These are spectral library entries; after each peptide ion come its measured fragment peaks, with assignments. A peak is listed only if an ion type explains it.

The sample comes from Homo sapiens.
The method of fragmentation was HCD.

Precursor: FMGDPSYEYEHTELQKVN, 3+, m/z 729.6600
868.91   100 "y14++"
251.12   59 "a2"
954.94   49 "y16++"
120.08   25 "imm(F)"
279.11   16 "b2"
968.53   16 "y8"
859.91   12 "y14-H2O++"
831.46   10 "y7"
451.16   10 "b4"
776.87   9 "y12++"
820.38   9 "y13++"
1260.62   8 "y10"
136.08   8 "imm(Y)"
926.43   6 "y15++"
1098.56   6 "y9 iso1"
601.38   6 "y5"
1097.56   6 "y9"
695.84   3 "y11++ iso1"
336.14   3 "b3"
630.82   3 "y10++"
304.10   3 "MGD internal"
1020.46   3 "y17++"
946.42   3 "y16-NH3++"
477.20   3 "PSYE internal"
185.09   2 "PS internal"
945.92   2 "y16-H2O++"
695.34   2 "y11++"
917.41   2 "y15-H2O++"
484.76   2 "y8++"
How sure: 0.99

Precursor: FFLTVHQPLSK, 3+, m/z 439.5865
120.08   100 "imm(F)"
267.15   33 "a2"
444.28   23 "y4"
355.21   14 "y6++"
234.15   13 "y2"
709.40   12 "y6"
555.32   12 "y5-NH3"
266.13   9 "HQ internal"
129.10   9 "y1-H2O"
233.17   8 "FL-CO internal"
110.07   8 "imm(H)"
295.15   6 "b2"
147.11   6 "y1"
173.13   6 "TV-CO internal"
554.33   5 "y5-H2O"
130.09   5 "y1-NH3"
909.52   5 "y8"
511.81   5 "y9++"
455.26   5 "y8++"
237.14   5 "VH internal"
216.14   4 "y2-H2O"
261.16   4 "FL internal"
365.20   4 "VHQ internal"
466.25   4 "TVHQ internal"
404.74   4 "y7++"
215.14   4 "LT internal"
187.15   4 "LT-CO internal"
572.34   3 "y5"
347.23   3 "y3"
808.48   3 "y7"
197.13   3 "LT-H2O internal"
338.18   3 "TVH internal"
344.20   3 "FLT-H2O internal"
201.13   2 "TV internal"
362.21   2 "FLT internal"
451.27   2 "LTVH internal"
298.18   2 "PLS internal"
502.80   2 "y9-H2O++"
426.27   2 "y4-H2O"
183.15   1 "PL-CO internal"
585.34   1 "y10++"
211.14   1 "PL internal"
691.39   1 "y6-H2O"
320.17   1 "TVH-H2O internal"
How sure: 0.99